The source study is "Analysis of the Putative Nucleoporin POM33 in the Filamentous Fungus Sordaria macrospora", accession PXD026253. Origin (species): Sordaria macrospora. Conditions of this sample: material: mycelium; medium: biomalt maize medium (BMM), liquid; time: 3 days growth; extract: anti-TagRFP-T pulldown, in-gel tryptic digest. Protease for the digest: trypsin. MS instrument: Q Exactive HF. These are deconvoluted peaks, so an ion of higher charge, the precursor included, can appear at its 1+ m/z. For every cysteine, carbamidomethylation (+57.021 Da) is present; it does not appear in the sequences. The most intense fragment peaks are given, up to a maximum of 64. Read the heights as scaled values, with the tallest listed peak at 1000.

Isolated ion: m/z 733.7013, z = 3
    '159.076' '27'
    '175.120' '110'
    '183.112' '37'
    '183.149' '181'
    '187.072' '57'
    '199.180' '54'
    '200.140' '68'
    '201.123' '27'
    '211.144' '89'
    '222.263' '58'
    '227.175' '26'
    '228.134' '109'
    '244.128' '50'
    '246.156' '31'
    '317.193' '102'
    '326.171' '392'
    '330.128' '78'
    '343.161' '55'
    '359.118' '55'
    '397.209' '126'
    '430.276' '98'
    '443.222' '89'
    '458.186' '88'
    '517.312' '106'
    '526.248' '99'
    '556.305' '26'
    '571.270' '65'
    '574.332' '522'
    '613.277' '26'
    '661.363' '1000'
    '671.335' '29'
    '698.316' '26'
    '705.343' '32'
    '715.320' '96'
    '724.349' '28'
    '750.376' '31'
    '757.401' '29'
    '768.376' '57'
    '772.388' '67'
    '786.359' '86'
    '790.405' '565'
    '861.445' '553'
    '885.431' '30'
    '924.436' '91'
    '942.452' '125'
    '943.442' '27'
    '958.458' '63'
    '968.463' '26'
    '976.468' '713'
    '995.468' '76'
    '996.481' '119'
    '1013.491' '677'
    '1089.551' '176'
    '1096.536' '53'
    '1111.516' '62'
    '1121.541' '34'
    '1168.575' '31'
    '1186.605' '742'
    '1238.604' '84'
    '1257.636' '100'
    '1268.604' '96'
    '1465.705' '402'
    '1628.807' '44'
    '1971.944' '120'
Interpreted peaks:
m/z 175.120: y1
m/z 246.156: y2
m/z 317.193: y3
m/z 430.276: y4
m/z 517.312: y5
m/z 574.332: y6
m/z 661.363: y7
m/z 790.405: y8
m/z 861.445: y9
m/z 976.468: y10
m/z 1089.551: y11
m/z 1186.605: y12
m/z 1257.636: y13
m/z 757.401: y15²⁺
m/z 1628.807: y16
m/z 1971.944: y19
m/z 228.134: b3
m/z 343.161: b4
m/z 458.186: b5
m/z 571.270: b6
m/z 942.452: b9
m/z 1013.491: b10
m/z 705.343: b14²⁺
m/z 772.388: y8-H2O
m/z 958.458: y10-H2O
m/z 924.436: b9-H2O
m/z 995.468: b10-H2O
m/z 968.463: b20-H2O²⁺
m/z 200.140: a3
m/z 159.076: int DA-CO
m/z 183.112: int SI-H2O
m/z 183.149: int PL-CO
m/z 187.072: int DA
m/z 201.123: int SI
m/z 211.144: int PL
m/z 244.128: int DK
m/z 326.171: int PLD
m/z 330.128: int VDD
m/z 397.209: int APLD
m/z 443.222: int DKQA
m/z 526.248: int PLDAE
Assignment: GAVDDIDKQAPLDAESGSIAAR
Certainty: confident, 99%
PTMs: none
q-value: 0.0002
Protein's organism: Sordaria macrospora
Precursor neutral mass: 2198.082 Da
Order taken from the database: G1-V3, K8-Q9